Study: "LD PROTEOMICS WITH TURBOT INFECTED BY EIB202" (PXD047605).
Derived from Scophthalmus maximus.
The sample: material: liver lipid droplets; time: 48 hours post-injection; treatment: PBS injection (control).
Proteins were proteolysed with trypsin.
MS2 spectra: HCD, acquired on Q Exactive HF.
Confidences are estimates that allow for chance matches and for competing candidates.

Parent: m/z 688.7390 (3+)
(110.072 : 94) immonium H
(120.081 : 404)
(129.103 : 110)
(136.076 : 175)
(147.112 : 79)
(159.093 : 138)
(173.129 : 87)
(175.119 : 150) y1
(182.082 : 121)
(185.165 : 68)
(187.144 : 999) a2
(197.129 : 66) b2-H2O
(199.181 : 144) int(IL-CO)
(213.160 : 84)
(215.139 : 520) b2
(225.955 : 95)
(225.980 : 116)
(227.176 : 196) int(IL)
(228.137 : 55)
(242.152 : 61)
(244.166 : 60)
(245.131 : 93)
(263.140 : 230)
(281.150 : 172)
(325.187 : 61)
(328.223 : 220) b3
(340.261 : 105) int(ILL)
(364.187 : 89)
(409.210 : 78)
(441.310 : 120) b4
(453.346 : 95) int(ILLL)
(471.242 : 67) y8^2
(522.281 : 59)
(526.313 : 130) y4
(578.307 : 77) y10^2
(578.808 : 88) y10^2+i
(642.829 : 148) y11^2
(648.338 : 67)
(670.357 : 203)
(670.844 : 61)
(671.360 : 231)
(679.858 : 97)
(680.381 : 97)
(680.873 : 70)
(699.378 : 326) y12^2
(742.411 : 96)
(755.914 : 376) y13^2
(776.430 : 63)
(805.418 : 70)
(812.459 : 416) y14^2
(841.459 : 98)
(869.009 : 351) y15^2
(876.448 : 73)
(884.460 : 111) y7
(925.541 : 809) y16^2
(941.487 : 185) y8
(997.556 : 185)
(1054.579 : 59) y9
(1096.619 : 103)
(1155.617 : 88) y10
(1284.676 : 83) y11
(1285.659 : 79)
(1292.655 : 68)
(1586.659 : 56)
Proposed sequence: TILLLLLETLGDKDHTIR (confidence 0.50); else TLLLLLLETLGDKDHTIR (confidence 0.50)
These differ only by I and L, which have the same mass.
Measured neutral mass: 2063.195 Da